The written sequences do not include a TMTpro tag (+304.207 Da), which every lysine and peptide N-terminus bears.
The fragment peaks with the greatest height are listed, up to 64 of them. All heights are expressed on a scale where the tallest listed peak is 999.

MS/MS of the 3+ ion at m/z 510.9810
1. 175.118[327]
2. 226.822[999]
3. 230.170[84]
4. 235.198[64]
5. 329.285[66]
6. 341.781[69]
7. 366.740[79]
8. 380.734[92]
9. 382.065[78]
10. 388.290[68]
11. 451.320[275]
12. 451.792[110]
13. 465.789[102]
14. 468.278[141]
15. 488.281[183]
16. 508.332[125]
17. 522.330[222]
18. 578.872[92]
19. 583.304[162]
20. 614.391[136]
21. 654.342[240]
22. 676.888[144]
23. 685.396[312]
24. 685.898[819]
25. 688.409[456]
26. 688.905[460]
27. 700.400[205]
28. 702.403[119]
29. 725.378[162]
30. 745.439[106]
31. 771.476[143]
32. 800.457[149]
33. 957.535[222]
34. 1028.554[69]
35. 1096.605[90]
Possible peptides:
  LRGEGLIIAER | 0.99
Mods: only the fixed ones | Chemical formula: C61[13C]7H120N18[15N]2O19 | Precursor mass error: -0.2 ppm | Explained intensity: 25% | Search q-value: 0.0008 | From protein: ABC-type transporter involved in lipoprotein release (lolE, Q6MIL7) | Order not shown by the fragments: L1-R2, G3-E4, G5-L6
Assignments:
  175.118 y1
  488.281 y4
  771.476 y7
  957.535 y9
  380.734 b4 2+
  465.789 b6 2+
  522.330 b7 2+
  578.872 b8 2+
  614.391 b9 2+
  1096.605 y10-NH3
  800.457 b5-NH3

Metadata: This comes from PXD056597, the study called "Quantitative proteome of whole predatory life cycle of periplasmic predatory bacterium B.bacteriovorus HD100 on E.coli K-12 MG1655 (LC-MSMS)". Material from Bdellovibrio bacteriovorus HD100 was analysed. Conditions of this sample: strain: HD100 and K-12 MG1655; material: cell pellet; genotype: wild type; medium: Ca/HEPES buffer. The peptides result from digestion with trypsin. MS/MS acquired on Orbitrap Fusion Lumos.